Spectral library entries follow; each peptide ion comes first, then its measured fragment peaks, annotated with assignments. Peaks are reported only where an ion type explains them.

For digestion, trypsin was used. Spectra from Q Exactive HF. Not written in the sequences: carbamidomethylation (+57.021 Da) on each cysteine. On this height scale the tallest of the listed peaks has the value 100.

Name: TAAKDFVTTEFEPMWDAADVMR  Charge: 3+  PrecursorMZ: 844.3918
mz: 159.0906, int: 6 <immonium W>
mz: 201.1042, int: 16 <internal PM-CO>
mz: 229.0996, int: 11 <internal PM>
mz: 277.1171, int: 10 <internal EF>
mz: 405.2260, int: 13 <y3>
mz: 520.2516, int: 3 <y4>
mz: 591.2887, int: 6 <y5>
mz: 596.2640, int: 30 <y10 2+>
mz: 662.3251, int: 32 <y6>
mz: 733.3838, int: 15 <b7>
mz: 777.3528, int: 36 <y7>
mz: 834.4362, int: 3 <b8>
mz: 963.4303, int: 49 <y8>
mz: 1064.5198, int: 20 <b10>
mz: 1094.4705, int: 13 <y9>
mz: 1191.5221, int: 100 <y10>
mz: 1340.6301, int: 10 <b12>
P(correct): 99%